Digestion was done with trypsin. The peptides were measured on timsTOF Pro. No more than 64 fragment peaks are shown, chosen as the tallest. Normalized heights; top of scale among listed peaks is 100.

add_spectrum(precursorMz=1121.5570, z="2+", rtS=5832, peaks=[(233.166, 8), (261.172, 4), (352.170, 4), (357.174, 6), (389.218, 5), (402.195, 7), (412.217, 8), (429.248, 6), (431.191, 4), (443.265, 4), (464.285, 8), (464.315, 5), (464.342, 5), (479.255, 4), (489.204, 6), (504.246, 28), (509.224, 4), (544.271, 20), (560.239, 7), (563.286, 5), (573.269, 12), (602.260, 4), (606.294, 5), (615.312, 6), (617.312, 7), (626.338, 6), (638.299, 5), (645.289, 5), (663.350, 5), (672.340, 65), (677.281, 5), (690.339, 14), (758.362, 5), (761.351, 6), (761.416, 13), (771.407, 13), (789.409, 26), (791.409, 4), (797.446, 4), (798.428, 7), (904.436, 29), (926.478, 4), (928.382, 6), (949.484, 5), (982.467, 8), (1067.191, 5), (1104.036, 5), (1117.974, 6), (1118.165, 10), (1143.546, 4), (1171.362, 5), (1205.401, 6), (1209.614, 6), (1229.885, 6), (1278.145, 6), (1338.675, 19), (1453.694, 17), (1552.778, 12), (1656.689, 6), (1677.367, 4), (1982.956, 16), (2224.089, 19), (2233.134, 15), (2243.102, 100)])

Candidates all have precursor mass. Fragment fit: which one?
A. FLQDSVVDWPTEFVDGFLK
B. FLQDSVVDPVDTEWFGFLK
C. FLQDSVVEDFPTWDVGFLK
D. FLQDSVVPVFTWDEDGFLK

B, i.e. FLQDSVVDPVDTEWFGFLK. The b and y ions that match come to 10 for A, 12 for B, 9 for C and 8 for D.

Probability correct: 0.99
Marked peaks: {"464.285": "y(4)", "797.446": "y(6)", "926.478": "y(7)", "1338.675": "y(11)", "1453.694": "y(12)", "1552.778": "y(13)", "389.218": "b(3)", "504.246": "b(4)", "690.339": "b(6)", "789.409": "b(7)", "904.436": "b(8)", "1982.956": "b(17)", "982.467": "y(17)-H2O++", "573.269": "b(5)-H2O", "672.340": "b(6)-H2O", "771.407": "b(7)-H2O", "233.166": "a(2)", "761.416": "a(7)", "357.174": "LQD internal"}